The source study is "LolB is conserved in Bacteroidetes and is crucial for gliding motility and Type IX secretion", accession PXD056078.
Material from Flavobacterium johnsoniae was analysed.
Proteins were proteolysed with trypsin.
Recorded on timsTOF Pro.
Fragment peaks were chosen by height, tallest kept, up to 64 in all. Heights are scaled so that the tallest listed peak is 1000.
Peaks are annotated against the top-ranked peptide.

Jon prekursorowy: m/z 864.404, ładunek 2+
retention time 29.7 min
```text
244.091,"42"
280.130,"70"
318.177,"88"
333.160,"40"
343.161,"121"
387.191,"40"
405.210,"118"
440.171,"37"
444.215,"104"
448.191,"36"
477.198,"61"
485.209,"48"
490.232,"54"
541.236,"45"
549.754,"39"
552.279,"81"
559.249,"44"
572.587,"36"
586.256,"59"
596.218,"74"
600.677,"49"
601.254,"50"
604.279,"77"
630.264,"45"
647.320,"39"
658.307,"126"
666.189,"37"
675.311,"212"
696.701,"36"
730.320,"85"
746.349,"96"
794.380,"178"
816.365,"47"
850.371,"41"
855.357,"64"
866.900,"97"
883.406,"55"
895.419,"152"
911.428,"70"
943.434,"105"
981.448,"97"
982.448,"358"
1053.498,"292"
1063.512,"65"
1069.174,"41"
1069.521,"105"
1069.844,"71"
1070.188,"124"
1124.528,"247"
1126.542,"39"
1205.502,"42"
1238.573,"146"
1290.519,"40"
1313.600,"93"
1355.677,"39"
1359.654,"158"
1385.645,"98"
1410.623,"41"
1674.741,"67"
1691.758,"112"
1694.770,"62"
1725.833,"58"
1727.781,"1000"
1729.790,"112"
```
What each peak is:
318.177	y3
405.210	y4
552.279	y5
794.380	y7
895.419	y8
982.448	y9
1053.498	y10
1124.528	y11
1238.573	y12
1385.645	y13
244.091	b2
343.161	b3
490.232	b4
604.279	b5
675.311	b6
746.349	b7
1410.623	b13
586.256	b5-H2O
816.365	b8-NH3
ID: ENVFNAASTNQFSGNK (0.99)
Cleavages seen: 11 of 15 | Source protein: Outer membrane protein beta-barrel domain-containing protein (Fjoh_0072, A5FNV8) | Location: 213-228 | Taxon: Flavobacterium johnsoniae | Measured neutral mass: 1726.793 Da